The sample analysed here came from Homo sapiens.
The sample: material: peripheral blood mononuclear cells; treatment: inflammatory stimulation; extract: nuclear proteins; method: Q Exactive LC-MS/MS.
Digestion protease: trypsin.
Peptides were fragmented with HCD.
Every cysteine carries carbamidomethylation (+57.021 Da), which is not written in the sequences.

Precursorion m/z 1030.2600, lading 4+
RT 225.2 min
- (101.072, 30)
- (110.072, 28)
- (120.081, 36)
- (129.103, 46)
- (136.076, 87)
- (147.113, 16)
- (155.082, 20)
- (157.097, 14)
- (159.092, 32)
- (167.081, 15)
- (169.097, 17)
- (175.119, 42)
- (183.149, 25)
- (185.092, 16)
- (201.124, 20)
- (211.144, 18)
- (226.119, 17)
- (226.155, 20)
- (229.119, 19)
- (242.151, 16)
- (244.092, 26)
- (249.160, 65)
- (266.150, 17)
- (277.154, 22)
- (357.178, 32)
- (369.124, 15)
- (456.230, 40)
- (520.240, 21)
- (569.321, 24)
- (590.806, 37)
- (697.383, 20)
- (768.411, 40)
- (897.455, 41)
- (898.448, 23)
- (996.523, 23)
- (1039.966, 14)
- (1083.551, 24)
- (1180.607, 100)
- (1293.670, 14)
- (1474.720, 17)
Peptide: YLQDLLAWVEENQHRVDGAEWGVDLPSVEAQLGSHR selected as M+1 85%
Modified residues: none
Molecular formula: C182H274N52O58
Order not fixed by the main ion series: Y1-L2, Q3-D4, L5-N12, Q13-L25, G33-H35
Ions assigned:
- y1, 175.119
- y4, 456.230
- y5, 569.321
- y6, 697.383
- y7, 768.411
- y8, 897.455
- y9, 996.523
- y10, 1083.551
- y11, 1180.607
- y11^2+, 590.806
- b2, 277.154
- b4, 520.240
- b12, 1474.720
- a2, 249.160
- int GV-CO, 129.103
- int GV, 157.097
- int PS-H2O, 167.081
- int LP-CO, 183.149
- int PS, 185.092
- int DL-CO, 201.124
- int LP, 211.144
- int DL, 229.119
- int LQ, 242.151
- int QD, 244.092
- int LQD, 357.178
- imm(Q), 101.072
- imm(H), 110.072
- imm(Y), 136.076
- imm(W), 159.092